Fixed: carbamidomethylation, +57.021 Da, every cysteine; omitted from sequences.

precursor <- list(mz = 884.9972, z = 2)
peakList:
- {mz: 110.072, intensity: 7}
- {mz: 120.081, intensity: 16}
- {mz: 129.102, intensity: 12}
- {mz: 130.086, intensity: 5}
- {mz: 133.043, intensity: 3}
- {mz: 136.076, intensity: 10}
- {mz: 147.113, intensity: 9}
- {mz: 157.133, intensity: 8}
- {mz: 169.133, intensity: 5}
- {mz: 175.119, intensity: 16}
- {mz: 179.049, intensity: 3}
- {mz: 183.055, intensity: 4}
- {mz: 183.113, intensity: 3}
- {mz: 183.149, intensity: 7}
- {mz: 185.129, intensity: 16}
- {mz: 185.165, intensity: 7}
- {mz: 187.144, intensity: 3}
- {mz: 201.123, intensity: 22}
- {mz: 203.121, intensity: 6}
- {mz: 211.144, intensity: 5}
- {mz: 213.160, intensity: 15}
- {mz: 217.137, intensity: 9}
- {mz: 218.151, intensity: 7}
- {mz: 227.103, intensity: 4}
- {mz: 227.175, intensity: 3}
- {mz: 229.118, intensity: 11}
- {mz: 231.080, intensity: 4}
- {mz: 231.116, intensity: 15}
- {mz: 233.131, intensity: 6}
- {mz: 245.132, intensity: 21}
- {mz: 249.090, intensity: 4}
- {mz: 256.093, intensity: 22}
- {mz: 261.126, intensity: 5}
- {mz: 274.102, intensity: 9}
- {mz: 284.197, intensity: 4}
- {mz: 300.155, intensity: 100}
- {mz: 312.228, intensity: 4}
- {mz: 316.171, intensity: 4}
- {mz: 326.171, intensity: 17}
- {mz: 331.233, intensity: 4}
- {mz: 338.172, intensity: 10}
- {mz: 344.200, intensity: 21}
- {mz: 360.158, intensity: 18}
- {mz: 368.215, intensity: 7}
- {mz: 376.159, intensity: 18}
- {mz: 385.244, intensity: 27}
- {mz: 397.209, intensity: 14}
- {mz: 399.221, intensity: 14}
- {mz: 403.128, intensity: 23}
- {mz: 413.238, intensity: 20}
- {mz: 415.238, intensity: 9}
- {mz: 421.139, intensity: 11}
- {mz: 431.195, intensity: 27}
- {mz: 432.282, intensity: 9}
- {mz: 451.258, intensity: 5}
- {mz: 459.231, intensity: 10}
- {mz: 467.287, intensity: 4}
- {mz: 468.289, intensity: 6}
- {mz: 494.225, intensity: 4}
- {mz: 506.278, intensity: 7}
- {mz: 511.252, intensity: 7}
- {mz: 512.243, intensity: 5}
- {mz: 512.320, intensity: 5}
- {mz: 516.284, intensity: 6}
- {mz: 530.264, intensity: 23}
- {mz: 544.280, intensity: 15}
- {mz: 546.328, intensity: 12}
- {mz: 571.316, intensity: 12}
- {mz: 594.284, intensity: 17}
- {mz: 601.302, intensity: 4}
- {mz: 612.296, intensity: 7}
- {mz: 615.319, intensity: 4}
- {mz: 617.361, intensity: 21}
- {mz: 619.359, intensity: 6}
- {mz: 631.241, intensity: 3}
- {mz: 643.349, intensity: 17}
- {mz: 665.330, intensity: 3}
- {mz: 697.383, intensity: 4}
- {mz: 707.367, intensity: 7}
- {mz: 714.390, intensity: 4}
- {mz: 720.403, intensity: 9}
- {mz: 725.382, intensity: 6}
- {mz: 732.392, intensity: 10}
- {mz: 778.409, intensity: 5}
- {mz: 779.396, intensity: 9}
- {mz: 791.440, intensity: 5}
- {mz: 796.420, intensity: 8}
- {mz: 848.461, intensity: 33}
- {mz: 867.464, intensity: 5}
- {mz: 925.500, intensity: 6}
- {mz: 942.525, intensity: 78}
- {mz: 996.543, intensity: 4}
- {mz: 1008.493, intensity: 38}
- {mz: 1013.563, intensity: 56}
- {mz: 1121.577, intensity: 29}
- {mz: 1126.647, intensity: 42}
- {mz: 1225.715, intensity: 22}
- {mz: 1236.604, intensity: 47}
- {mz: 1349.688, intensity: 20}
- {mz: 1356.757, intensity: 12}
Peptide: LADIMVIAPLDANTLAK (confidence 99%)
Monoisotopic mass: 1767.9805 Da
Mass error: -0.3 ppm
Share of listed intensity explained: 51%
Bonds covered: 14 of 16
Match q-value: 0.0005
Protein: Phosphopantothenoylcysteine decarboxylase (LOC118268828, A0A2H1WRW2)
Organism: Spodoptera frugiperda
Measured neutral mass: 1767.980 Da
Residues whose order the peaks leave open: L1-A2, P9-L10
Interpreted peaks: y1 at 147.113 | y2 at 218.151 | y3 at 331.233 | y4 at 432.282 | y5 at 546.328 | y6 at 617.361 | y7 at 732.392 | y9 at 942.525 | y10 at 1013.563 | y11 at 1126.647 | y12 at 1225.715 | y13 at 1356.757 | b2 at 185.129 | b3 at 300.155 | b4 at 413.238 | b5 at 544.280 | b6 at 643.349 | y1-18 at 129.102 | y1-17 at 130.086 | y2-17 at 201.123 | y9-17 at 925.500 | y10-17 at 996.543 | a2 at 157.133 | a4 at 385.244 | a5 at 516.284 | int(VIA) at 284.197 | int(PLD) at 326.171 | int(IMV) at 344.200 | int(DIM) at 360.158 | int(APLD) at 397.209 | int(MVIA) at 415.238 | int(ADIM) at 431.195 | int(DIMV) at 459.231 | int(PLDAN) at 511.252 | int(PLDANT) at 612.296

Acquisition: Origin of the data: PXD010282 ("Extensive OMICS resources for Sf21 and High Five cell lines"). The study covers Spodoptera frugiperda and Trichoplusia ni. Sample details: strain: Sf21; material: cells; extract: tryptic peptides, high pH reversed-phase prefractionated; method: MaxQuant Andromeda peak list, HCD FTMS. Proteolysis was carried out with trypsin. Processing: isotope clusters collapsed and converted to charge 1; other peaks left as measured.